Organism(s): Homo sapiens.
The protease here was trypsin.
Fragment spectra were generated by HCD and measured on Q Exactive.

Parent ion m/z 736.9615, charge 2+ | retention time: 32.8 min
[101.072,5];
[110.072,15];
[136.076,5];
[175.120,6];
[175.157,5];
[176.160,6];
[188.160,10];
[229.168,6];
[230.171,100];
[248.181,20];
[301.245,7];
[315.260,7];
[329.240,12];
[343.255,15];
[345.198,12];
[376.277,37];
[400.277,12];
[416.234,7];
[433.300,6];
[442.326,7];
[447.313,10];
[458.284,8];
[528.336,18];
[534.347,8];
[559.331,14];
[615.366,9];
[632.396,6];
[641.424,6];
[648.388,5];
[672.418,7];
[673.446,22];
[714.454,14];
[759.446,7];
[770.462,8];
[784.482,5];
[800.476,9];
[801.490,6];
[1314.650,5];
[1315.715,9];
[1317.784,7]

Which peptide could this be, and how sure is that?
(tmt)-DLTIQPSLK(tmt)
Estimated confidence: 99%

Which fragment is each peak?
* 376.277 = y1
* 673.446 = y4
* 345.198 = b1
* 458.284 = b2
* 559.331 = b3
* 672.418 = b4
* 800.476 = b5
* 784.482 = y5-NH3
* 101.072 = imm. Q
* 230.171 = whole tag